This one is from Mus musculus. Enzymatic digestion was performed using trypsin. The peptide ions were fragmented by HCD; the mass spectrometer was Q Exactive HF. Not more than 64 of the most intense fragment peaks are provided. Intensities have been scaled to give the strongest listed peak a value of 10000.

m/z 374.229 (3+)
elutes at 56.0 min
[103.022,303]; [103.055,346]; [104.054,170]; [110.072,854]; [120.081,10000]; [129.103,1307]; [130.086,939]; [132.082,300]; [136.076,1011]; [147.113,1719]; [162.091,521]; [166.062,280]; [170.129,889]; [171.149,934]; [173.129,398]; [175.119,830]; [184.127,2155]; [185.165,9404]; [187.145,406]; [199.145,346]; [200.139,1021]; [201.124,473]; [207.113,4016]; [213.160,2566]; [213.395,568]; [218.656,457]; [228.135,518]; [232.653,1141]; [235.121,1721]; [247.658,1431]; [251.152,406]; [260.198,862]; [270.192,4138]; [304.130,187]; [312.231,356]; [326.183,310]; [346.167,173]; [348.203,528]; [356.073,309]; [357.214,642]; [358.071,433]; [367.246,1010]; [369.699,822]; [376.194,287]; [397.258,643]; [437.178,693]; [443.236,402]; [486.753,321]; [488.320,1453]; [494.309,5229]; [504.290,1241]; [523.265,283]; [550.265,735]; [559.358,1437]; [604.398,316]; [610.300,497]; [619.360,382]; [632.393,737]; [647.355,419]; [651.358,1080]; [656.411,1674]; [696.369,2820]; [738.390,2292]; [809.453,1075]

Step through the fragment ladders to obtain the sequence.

The precursor ion at m/z 374.229 carries charge 3+, so its neutral mass is 1119.665 Da.

y series, C-terminal end first, starting from the mass of water plus a proton (19.018):
y1 147.113: +128.095 = K
y2 260.198: +113.085 = L/I
y3 397.258: +137.060 = H
y4 494.309: +97.051 = P
y6 696.369: +202.060 = a gap (could be A + M, or C + V, or D + S, in either order)
y7 809.453: +113.084 = L/I
From the last y ion up to MH+: 311.22 = a gap that this step does not resolve

Beginning at a proton (1.007), read the b ions from the N-terminus:
b2 213.160: +212.153 = a gap (could be L/I + V, in either order)
b3 312.231: +99.071 = V

Partial sequence: <gap 212.153>VL<gap 202.060>PHLK. Leu and Ile weigh the same, so both are written L.

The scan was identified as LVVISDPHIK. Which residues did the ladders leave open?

212.153 Da is LV, whose residues add up to 212.152.
202.060 Da is SD, whose residues add up to 202.059.
Total: 1119.665 Da calculated, 1119.665 Da from the precursor.

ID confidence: confident, 99%
What each peak is: 147.113 is y1, 260.198 is y2, 397.258 is y3, 494.309 is y4, 247.658 is y4²⁺, 696.369 is y6, 809.453 is y7, 213.160 is b2, 312.231 is b3, 129.103 is y1-H2O, 130.086 is y1-NH3, 185.165 is a2, 348.203 is internal PHI, 437.178 is internal SDPH, 110.072 is imm H
Probable second peptide in the scan: RLPPPAISLR (3+), giving 175.119 is y1, 270.192 is b2, 367.246 is b3, 488.320 is y4, 559.358 is y5, 632.393 is b6, 656.411 is y6